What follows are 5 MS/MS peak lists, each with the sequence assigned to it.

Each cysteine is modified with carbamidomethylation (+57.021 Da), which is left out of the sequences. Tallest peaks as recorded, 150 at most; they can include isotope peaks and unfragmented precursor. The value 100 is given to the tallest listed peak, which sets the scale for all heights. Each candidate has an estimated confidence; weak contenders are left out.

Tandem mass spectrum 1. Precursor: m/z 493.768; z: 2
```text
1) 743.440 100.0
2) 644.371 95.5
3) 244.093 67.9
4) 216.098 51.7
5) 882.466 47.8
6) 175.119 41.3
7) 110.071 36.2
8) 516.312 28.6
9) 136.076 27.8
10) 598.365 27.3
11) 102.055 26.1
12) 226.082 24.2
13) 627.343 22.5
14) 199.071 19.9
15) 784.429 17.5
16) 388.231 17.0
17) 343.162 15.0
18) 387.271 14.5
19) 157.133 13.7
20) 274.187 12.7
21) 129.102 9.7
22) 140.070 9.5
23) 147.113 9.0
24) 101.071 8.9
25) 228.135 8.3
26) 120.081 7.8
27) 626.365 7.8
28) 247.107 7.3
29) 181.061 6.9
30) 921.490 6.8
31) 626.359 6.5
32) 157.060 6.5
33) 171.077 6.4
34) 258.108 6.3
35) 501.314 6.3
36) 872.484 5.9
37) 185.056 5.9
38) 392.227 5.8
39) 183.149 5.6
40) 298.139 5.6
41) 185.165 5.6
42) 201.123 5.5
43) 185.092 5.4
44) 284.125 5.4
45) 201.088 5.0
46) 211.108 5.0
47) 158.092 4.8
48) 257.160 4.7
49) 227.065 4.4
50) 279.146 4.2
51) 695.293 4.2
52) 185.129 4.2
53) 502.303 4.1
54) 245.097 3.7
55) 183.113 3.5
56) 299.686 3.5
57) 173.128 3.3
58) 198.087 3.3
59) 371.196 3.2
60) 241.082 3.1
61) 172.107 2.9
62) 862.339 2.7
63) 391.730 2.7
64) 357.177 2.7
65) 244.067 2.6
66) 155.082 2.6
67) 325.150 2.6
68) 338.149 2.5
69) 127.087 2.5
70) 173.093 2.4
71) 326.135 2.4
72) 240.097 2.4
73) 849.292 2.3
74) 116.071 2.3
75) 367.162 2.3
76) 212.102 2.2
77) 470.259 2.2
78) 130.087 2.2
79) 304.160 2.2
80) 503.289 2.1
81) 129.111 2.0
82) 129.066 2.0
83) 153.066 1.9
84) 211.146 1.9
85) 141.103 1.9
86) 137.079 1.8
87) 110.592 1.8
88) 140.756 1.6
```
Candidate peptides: {"NEVQEIVR": "99%"}
PTMs: none | Chemical formula: C41H71N13O15 | Calculated mass: 985.5193 Da | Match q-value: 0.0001 | Residues whose order the peaks leave open: none
Ion assignments: 101.071 imm. Q | 102.055 imm. E | 158.092 y_1-NH3 | 175.119 y_1 | 216.098 a_2 | 226.082 b_2-H2O | 227.065 b_2-NH3 | 228.135 internal VQ | 240.097 internal QE-H2O | 244.093 b_2 | 245.097 b_2 M+1 | 257.160 y_2-NH3 | 258.108 internal QE | 274.187 y_2 | 325.150 b_3-H2O | 326.135 b_3-NH3 | 343.162 b_3 | 357.177 internal EVQ | 387.271 y_3 | 470.259 internal VQEI | 516.312 y_4 | 626.365 y_5-H2O | 627.343 y_5-NH3 | 644.371 y_5 | 743.440 y_6 | 872.484 y_7

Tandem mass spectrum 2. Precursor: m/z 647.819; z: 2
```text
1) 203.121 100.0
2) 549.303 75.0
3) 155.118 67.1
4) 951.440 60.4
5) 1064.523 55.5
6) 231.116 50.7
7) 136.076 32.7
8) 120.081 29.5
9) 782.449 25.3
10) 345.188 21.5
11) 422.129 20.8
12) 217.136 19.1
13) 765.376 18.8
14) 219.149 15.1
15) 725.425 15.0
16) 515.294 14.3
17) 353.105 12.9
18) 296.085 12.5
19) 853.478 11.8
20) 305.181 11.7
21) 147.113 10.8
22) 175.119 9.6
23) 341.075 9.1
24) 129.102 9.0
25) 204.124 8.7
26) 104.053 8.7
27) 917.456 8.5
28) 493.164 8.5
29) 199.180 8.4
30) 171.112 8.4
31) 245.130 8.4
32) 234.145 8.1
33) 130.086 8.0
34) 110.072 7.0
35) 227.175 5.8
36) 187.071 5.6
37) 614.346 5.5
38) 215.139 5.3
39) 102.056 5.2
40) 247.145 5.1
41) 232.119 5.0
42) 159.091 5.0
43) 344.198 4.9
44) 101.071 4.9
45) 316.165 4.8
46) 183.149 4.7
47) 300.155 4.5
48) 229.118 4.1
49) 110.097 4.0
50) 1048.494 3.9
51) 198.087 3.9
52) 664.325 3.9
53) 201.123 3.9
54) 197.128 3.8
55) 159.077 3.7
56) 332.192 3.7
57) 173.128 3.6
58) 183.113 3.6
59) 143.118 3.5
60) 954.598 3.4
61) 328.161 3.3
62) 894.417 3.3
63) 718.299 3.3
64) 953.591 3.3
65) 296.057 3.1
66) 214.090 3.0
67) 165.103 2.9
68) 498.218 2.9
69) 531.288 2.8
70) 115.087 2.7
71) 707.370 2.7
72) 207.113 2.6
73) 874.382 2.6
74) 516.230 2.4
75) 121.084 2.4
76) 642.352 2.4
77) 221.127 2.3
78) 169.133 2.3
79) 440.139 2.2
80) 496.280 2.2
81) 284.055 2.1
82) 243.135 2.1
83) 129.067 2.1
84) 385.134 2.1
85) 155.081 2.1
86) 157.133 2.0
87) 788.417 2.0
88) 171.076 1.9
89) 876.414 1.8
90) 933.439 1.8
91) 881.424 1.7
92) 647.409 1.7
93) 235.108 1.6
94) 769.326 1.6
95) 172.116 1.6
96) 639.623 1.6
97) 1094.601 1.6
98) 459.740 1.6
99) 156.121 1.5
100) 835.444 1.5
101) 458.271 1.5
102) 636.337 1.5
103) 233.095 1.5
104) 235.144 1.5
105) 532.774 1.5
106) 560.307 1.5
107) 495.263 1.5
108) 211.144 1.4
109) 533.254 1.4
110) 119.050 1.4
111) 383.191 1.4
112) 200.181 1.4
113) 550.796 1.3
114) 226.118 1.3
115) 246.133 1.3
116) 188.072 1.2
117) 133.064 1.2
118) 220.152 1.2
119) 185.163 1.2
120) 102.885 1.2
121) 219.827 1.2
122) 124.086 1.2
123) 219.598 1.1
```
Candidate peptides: {"VMLGETDPFASK": "90%"}
PTMs: none | Chemical formula: C57H91N13O19S | Calculated mass: 1293.6275 Da | Residues whose order the peaks leave open: V1-M2, P8-F9
Ion assignments: 102.056 imm. E | 104.053 imm. M | 120.081 imm. F | 121.084 imm. F M+1 | 129.102 y_1-H2O | 130.086 y_1-NH3 | 143.118 internal LG-CO | 147.113 y_1 | 159.077 internal AS | 171.112 internal LG | 172.116 internal LG M+1 | 187.071 internal GE | 188.072 internal GE M+1 | 203.121 a_2 | 204.124 a_2 M+1 | 217.136 internal ML-CO | 231.116 b_2 | 232.119 b_2 M+1 | 234.145 y_2 | 245.130 internal ML | 246.133 internal ML M+1 | 300.155 internal LGE | 305.181 y_3 | 316.165 internal PFA | 344.198 b_3 | 383.191 y_7++ | 531.288 y_5-H2O | 549.303 y_5 | 664.325 y_6 | 765.376 y_7 | 876.414 y_8-H2O | 894.417 y_8 | 951.440 y_9 | 1064.523 y_10

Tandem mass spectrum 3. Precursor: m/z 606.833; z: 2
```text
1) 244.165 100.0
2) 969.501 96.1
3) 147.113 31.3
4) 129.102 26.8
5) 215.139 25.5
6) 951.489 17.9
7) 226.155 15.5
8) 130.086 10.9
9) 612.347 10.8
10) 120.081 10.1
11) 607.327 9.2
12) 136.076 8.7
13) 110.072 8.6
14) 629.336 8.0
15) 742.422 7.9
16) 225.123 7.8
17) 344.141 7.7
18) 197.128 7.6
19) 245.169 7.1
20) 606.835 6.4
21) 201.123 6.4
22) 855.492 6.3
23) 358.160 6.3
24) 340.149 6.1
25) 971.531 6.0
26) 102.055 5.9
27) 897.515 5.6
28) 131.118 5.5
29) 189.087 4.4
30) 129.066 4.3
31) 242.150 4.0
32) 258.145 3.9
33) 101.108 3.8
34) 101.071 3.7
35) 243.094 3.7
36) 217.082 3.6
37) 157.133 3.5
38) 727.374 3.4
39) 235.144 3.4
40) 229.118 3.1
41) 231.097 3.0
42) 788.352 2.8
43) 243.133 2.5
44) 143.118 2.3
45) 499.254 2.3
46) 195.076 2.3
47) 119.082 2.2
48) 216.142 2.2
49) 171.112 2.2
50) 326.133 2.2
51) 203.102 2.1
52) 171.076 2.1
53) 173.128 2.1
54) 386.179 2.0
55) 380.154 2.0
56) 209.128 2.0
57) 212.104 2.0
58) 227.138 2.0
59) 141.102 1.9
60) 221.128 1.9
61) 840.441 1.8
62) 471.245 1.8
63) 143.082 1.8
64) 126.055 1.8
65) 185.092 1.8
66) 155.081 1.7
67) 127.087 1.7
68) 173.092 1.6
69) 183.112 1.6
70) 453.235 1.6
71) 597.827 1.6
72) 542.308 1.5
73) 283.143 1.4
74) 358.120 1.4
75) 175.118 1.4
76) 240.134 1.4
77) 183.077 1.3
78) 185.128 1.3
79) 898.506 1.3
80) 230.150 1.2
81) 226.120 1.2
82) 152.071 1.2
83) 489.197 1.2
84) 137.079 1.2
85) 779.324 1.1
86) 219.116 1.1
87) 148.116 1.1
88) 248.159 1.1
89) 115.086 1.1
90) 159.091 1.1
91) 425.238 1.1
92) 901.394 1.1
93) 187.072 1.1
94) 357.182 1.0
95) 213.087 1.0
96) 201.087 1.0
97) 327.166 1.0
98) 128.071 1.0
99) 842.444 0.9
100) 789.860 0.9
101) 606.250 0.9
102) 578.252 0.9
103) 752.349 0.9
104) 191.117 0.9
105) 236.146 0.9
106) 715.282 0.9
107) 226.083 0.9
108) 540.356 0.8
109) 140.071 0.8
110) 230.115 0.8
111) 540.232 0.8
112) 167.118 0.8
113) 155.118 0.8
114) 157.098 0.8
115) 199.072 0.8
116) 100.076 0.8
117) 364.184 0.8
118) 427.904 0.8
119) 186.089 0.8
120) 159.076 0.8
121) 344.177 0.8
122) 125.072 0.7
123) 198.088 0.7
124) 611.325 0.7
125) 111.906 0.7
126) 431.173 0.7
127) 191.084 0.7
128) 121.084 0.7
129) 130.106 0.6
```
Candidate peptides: {"EIDLINRDPK": "99%"}
PTMs: none | Chemical formula: C52H89N15O18 | Calculated mass: 1211.6510 Da | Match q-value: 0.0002 | Residues whose order the peaks leave open: N6-D8
Ion assignments: 101.108 imm. K | 102.055 a_1 | 129.102 y_1-H2O | 130.086 y_1-NH3 | 130.106 y_1-H2O M+1 | 147.113 y_1 | 148.116 y_1 M+1 | 185.092 internal DP-CO | 201.123 internal ID-CO | 213.087 internal DP | 215.139 a_2 | 216.142 a_2 M+1 | 225.123 b_2-H2O | 226.155 y_2-H2O | 227.138 y_2-NH3 | 229.118 internal ID | 243.133 b_2 | 244.165 y_2 | 245.169 y_2 M+1 | 340.149 b_3-H2O | 358.160 b_3 | 386.179 internal NRD | 453.235 b_4-H2O | 471.245 b_4 | 542.308 y_9++ | 597.827 precursor-H2O++ | 606.835 precursor++ | 611.325 y_5-H2O | 629.336 y_5 | 742.422 y_6 | 951.489 b_8-H2O | 969.501 b_8

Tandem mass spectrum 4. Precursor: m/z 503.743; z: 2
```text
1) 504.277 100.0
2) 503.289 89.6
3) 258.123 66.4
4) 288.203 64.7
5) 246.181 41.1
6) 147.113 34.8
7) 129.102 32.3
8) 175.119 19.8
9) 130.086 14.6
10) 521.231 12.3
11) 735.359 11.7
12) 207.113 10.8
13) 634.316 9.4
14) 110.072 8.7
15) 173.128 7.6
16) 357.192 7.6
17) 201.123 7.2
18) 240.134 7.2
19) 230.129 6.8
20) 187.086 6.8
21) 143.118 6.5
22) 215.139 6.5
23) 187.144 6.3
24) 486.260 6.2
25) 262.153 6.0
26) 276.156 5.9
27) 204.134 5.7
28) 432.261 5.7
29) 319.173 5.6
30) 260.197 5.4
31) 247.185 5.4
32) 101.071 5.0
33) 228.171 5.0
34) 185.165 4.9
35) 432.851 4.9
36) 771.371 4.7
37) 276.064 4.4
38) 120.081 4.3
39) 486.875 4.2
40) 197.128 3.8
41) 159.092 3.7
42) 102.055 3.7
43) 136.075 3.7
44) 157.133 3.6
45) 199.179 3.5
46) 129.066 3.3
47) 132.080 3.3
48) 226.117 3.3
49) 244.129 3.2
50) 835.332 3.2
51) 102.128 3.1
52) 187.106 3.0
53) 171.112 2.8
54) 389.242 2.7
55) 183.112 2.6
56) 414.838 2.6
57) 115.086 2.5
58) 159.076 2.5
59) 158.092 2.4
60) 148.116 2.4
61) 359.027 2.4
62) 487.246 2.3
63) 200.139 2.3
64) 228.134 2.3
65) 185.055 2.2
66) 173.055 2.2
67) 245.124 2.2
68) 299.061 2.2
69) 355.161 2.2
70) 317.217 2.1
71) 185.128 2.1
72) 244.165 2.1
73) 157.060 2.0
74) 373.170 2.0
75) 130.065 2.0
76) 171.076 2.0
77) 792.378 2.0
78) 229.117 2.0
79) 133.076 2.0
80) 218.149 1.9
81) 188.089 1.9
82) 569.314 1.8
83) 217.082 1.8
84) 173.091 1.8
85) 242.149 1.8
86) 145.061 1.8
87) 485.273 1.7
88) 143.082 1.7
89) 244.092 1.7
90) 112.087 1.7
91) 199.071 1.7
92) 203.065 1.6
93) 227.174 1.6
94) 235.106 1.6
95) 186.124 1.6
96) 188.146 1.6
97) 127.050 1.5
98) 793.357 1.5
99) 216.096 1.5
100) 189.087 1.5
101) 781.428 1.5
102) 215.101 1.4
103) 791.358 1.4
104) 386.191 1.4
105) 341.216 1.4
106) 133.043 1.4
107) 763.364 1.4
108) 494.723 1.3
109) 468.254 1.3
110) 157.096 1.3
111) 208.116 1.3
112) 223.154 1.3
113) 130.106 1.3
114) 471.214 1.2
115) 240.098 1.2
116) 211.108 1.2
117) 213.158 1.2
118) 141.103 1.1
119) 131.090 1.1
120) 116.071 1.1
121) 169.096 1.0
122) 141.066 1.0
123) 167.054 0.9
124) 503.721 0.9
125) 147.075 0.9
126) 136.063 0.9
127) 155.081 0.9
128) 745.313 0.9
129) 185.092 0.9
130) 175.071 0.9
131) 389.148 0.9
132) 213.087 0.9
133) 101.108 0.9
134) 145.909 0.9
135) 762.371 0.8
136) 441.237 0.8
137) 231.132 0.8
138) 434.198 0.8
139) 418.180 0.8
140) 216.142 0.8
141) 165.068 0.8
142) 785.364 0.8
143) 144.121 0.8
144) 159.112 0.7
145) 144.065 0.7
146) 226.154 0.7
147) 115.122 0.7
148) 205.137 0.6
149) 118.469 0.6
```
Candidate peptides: {"GDVTLSDSGR": "90%"}
PTMs: none | Chemical formula: C39H67N13O18 | Calculated mass: 1005.4727 Da | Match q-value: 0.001 | Residues whose order the peaks leave open: G1-D2, S8-G9
Ion assignments: 112.087 imm. R-NH3 | 145.061 a_2 | 158.092 y_1-NH3 | 173.055 b_2 | 175.119 y_1 | 244.129 a_3 | 319.173 y_3 | 355.161 b_4-H2O | 373.170 b_4 | 434.198 y_4 | 486.260 b_5 | 521.231 y_5 | 634.316 y_6 | 735.359 y_7

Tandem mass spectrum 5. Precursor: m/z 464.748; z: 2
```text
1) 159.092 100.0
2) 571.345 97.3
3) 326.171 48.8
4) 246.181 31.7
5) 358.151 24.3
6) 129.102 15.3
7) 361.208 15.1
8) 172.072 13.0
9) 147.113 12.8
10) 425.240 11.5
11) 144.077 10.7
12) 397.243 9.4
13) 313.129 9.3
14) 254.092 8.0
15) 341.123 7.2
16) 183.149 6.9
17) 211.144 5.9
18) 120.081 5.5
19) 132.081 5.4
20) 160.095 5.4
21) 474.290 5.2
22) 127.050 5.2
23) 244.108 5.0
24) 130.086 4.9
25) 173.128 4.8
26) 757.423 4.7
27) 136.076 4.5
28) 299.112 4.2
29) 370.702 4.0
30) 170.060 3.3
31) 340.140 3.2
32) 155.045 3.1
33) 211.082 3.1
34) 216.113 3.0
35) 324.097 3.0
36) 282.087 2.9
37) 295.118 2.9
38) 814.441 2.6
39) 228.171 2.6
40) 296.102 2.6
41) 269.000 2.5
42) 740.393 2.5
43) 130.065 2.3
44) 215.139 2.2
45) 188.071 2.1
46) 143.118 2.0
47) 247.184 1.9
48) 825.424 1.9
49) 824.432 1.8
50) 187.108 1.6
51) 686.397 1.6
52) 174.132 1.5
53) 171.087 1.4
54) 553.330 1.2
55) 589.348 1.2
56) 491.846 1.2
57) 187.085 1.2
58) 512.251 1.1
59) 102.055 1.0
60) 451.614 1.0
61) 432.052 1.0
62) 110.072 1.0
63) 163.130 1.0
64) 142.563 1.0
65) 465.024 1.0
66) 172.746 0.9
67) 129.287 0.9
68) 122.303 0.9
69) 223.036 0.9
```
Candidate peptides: {"NGWPLDVK": "99%"}
PTMs: none | Chemical formula: C43H65N11O12 | Calculated mass: 927.4814 Da | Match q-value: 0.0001 | Residues whose order the peaks leave open: none
Ion assignments: 129.102 y_1-H2O | 130.086 y_1-NH3 | 144.077 a_2 | 147.113 y_1 | 155.045 b_2-NH3 | 159.092 imm. W | 160.095 imm. W M+1 | 172.072 b_2 | 183.149 internal PL-CO | 211.144 internal PL | 216.113 internal GW-CO | 228.171 y_2-H2O | 244.108 internal GW | 246.181 y_2 | 247.184 y_2 M+1 | 326.171 internal PLD | 340.140 b_3-H2O | 341.123 b_3-NH3 | 358.151 b_3 | 361.208 y_3 | 370.702 y_6-NH3++ | 425.240 internal PLDV | 474.290 y_4 | 512.251 internal WPLD | 553.330 y_5-H2O | 571.345 y_5 | 740.393 y_6-NH3 | 757.423 y_6 | 814.441 y_7

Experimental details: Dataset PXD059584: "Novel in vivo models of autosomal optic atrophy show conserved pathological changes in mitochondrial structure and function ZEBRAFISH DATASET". Organism(s): Danio rerio. The proteins underwent trypsin digestion. Recorded on Q Exactive. Fragment m/z values are singly charged equivalents where a charge could be assigned, and as recorded otherwise.